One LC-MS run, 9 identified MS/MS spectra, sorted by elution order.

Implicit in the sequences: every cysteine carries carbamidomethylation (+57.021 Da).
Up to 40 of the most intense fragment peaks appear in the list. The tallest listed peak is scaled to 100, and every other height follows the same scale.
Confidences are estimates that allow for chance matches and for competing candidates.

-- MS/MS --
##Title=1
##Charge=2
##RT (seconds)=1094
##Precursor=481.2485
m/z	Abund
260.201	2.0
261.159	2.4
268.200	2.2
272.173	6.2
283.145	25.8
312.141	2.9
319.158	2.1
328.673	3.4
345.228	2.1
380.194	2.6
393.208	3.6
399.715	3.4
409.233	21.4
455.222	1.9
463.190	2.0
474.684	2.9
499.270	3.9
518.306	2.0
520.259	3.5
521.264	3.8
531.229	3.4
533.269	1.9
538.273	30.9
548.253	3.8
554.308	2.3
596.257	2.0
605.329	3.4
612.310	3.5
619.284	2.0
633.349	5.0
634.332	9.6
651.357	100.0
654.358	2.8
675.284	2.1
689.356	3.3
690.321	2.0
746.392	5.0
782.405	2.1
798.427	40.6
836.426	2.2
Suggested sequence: YFLEHPR
Certainty: 0.99
Molecular formula: C46H64N12O11; Precursor mass error: +0.7 ppm; Explained intensity: 77%
What each peak is: 651.357 is y5, 798.427 is y6, 538.273 is y4, 283.145 is a2, 409.233 is y3, 634.332 is y5-NH3, 272.173 is y2, 633.349 is y5-H2O, 520.259 is y4-H2O, 399.715 is y6^2, 380.194 is internal LEH, 261.159 is internal FL, 690.321 is b5

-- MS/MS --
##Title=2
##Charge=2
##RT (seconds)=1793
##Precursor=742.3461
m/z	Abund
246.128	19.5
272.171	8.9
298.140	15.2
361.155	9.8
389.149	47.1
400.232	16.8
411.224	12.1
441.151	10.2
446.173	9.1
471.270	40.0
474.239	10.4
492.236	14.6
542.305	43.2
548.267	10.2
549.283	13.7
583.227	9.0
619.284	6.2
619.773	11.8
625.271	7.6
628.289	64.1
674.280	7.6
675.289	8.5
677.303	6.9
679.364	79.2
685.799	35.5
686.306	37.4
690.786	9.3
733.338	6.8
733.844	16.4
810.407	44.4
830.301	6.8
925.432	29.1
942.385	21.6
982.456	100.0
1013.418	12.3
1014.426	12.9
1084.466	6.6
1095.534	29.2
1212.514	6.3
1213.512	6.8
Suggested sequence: LDCLGDMHAAQPR
Certainty: 0.99
Molecular formula: C60H98N20O20S2; Precursor mass error: +4.6 ppm; Explained intensity: 81%
What each peak is: 982.456 is y9, 679.364 is y6, 628.289 is y11^2, 389.149 is b3, 810.407 is y7, 542.305 is y5, 471.270 is y4, 686.306 is y12^2 13C, 685.799 is y12^2, 1095.534 is y10, 925.432 is y8, 942.385 is b8, 400.232 is y3, 1014.426 is b9 13C, 1013.418 is b9, 619.773 is y11-NH3^2, 548.267 is y10^2, 361.155 is a3, 446.173 is internal DCLG, 272.171 is y2, 674.280 is b6, 1213.512 is b11 13C, 733.338 is prec-H2O^2, 1084.466 is b10, 1212.514 is b11, 619.284 is y11-H2O^2

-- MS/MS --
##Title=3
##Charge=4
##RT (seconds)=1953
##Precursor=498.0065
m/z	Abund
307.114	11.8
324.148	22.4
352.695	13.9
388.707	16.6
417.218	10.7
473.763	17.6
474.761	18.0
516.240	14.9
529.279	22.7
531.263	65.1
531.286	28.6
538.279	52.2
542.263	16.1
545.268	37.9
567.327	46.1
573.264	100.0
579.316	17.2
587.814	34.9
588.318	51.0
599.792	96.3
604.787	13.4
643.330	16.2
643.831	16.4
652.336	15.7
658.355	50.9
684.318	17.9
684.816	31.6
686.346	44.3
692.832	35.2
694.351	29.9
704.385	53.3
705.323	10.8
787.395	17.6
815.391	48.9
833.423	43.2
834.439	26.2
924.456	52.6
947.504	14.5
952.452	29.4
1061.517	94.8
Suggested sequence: TREEGLEVELEHTYKR
Certainty: 0.99
Molecular formula: C85H137N25O30; Precursor mass error: +0.3 ppm; Explained intensity: 48%
What each peak is: 573.264 is b5, 704.385 is y5, 538.279 is y8^2, 658.355 is a6, 815.391 is b7, 567.327 is y4, 686.346 is b6, 833.423 is y6, 545.268 is a5, 587.814 is y9^2, 529.279 is y8-H2O^2, 473.763 is y7^2, 787.395 is a7, 643.831 is y10-NH3^2, 643.330 is y10-H2O^2, 652.336 is y10^2, 516.240 is b4, 352.695 is y5^2, 417.218 is y6^2

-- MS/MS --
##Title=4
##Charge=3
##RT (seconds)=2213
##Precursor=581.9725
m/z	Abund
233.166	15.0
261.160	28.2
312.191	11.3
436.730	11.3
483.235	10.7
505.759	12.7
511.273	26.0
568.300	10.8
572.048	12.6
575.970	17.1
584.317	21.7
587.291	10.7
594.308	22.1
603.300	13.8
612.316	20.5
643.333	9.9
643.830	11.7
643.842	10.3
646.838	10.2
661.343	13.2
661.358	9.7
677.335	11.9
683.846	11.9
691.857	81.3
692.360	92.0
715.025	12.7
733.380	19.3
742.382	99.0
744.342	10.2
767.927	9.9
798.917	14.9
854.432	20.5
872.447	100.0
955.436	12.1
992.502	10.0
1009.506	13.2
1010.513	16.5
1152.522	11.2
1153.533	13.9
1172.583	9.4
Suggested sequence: FITPIYHPNVDDKGK
Certainty: 0.99
Molecular formula: C81H122N20O23; Precursor mass error: -2.0 ppm; Explained intensity: 66%
What each peak is: 872.447 is y8, 742.382 is y13^2, 692.360 is y12^2 13C, 691.857 is y12^2, 261.160 is b2, 854.432 is y8-H2O, 733.380 is y13-H2O^2, 575.970 is prec-H2O^3, 1010.513 is y9 13C, 233.166 is a2, 798.917 is y14^2, 1009.506 is y9, 643.830 is y11^2 13C, 312.191 is internal ITP, 436.730 is b7^2, 643.333 is y11^2, 661.358 is y6, 1172.583 is y10

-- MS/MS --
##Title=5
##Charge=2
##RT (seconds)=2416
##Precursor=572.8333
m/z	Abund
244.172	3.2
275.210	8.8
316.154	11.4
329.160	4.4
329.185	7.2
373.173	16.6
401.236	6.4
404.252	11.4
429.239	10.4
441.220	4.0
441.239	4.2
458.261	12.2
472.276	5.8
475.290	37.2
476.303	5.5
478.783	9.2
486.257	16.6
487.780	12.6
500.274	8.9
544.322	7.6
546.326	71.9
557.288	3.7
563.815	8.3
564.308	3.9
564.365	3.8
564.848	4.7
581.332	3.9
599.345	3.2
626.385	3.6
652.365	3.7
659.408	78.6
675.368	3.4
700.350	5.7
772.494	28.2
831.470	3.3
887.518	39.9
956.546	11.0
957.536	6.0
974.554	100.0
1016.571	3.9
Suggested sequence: GISDLLAAEKK
Certainty: 0.99
Molecular formula: C50H89N13O17; Precursor mass error: +1.8 ppm; Explained intensity: 82%
What each peak is: 974.554 is y9, 659.408 is y6, 546.326 is y5, 887.518 is y8, 475.290 is y4, 772.494 is y7, 486.257 is b5, 373.173 is b4, 487.780 is y9^2, 458.261 is y4-NH3, 404.252 is y3, 956.546 is y9-H2O, 429.239 is internal ISDL, 275.210 is y2, 544.322 is y10^2, 329.185 is internal AEK, 957.536 is y9-NH3, 581.332 is b6-H2O, 652.365 is b7-H2O, 599.345 is b6

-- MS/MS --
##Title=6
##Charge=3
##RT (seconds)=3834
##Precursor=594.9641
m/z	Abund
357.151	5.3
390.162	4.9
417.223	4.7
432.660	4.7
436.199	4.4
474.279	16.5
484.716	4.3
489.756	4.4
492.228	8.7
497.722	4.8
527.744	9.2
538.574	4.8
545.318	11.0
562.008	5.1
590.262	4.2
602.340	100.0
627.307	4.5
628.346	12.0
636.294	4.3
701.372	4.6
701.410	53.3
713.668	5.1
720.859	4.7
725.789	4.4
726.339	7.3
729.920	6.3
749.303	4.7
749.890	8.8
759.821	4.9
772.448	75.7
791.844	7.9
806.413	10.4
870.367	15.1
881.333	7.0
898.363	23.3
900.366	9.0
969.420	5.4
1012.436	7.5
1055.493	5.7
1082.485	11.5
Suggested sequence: GNNPHFCALAVGAWIR
Certainty: 0.90
Molecular formula: C80H119N25O20S; Precursor mass error: -4.4 ppm; Explained intensity: 68%; Protein match: mannitol 2-dehydrogenase (XAT740_LOCUS40567, A0A815UFX5)
What each peak is: 602.340 is y5, 772.448 is y7, 701.410 is y6, 898.363 is b8, 474.279 is y3, 870.367 is a8, 1082.485 is b10, 545.318 is y4, 806.413 is y14^2, 492.228 is internal FCAL, 726.339 is internal PHFCAL, 881.333 is b8-NH3

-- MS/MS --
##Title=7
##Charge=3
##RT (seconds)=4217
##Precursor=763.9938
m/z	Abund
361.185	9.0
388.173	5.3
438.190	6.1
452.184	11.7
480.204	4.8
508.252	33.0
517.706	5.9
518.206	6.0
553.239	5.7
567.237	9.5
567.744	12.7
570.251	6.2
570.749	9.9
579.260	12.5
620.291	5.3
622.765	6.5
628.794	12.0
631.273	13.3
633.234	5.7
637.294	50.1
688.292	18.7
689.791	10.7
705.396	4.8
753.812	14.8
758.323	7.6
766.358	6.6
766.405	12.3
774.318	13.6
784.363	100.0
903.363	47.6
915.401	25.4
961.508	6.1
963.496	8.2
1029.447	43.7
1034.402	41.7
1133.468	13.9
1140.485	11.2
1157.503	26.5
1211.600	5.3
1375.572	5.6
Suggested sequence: LRDCNDEMVQNMFEFADR
Certainty: 0.99
Molecular formula: C94H144N28O33S3; Precursor mass error: -0.7 ppm; Explained intensity: 87%
What each peak is: 784.363 is y6, 637.294 is y5, 903.363 is b7, 1029.447 is y8, 1034.402 is b8, 508.252 is y4, 1157.503 is y9, 915.401 is y7, 688.292 is b11^2, 753.812 is b12^2, 1133.468 is b9, 774.318 is b6, 631.273 is b10^2, 567.744 is b9^2 13C, 579.260 is y9^2, 628.794 is y10^2, 452.184 is b7^2, 1140.485 is y9-NH3, 570.749 is y9-NH3^2, 567.237 is b9^2, 361.185 is y3, 758.323 is prec-NH3^3, 766.358 is y6-H2O, 570.251 is y9-H2O^2, 518.206 is b8^2 13C, 517.706 is b8^2, 1375.572 is b11

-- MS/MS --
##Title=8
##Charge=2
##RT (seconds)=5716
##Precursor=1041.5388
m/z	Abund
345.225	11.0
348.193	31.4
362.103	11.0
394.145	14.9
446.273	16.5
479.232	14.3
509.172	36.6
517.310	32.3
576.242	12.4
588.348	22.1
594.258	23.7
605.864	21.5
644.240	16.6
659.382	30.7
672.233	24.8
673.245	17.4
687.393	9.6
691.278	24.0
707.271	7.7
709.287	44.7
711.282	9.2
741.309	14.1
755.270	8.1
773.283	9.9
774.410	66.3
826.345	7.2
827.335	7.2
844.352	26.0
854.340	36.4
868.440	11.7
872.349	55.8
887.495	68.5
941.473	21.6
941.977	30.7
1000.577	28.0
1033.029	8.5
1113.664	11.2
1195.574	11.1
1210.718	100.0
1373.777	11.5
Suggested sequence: TVFMDDYPLLLDAAATGLR
Certainty: 0.99
Molecular formula: C94H148N22O29S; Precursor mass error: +6.1 ppm; Explained intensity: 85%
What each peak is: 1210.718 is y12, 887.495 is y9, 774.410 is y8, 872.349 is b7, 709.287 is b6, 509.172 is internal FMDD, 854.340 is b7-H2O, 517.310 is y5, 348.193 is b3, 659.382 is y7, 941.977 is y17^2 13C, 1000.577 is y10, 844.352 is a7, 691.278 is b6-H2O, 594.258 is b5, 588.348 is y6, 941.473 is y17^2, 605.864 is y12^2, 446.273 is y4, 394.145 is internal FMD, 479.232 is b4, 1373.777 is y13, 1113.664 is y11, 1195.574 is b10, 362.103 is internal MDD, 345.225 is y3, 687.393 is y13^2, 1033.029 is prec-NH3^2

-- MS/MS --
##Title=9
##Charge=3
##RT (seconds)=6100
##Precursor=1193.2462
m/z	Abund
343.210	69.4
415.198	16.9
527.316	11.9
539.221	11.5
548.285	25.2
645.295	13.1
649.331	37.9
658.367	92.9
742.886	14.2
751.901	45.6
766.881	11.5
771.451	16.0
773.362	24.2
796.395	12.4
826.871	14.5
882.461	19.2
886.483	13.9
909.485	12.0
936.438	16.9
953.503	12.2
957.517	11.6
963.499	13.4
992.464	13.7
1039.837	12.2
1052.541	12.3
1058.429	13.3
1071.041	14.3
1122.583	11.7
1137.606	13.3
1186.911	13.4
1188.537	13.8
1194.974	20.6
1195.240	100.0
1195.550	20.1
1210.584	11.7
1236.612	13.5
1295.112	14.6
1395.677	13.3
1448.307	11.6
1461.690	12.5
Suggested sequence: NWLLDMYGNIAM(+15.99)VDYPYPTSFLADLPAFPAR
Certainty: 0.85
Molecular formula: C168H241N37O46S2; Precursor mass error: +2.0 ppm; Explained intensity: 37%
What each peak is: 658.367 is y6, 343.210 is y3, 751.901 is y14^2, 773.362 is b6, 936.438 is b7, 771.451 is y7, 742.886 is y14-H2O^2, 886.483 is y8, 963.499 is y17^2, 957.517 is y9

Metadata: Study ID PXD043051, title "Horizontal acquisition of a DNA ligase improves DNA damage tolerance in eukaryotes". Organism of origin: Adineta vaga. Sample details: material: whole animal soluble protein extract. Protein cleavage by trypsin. Instrument of acquisition: timsTOF Pro.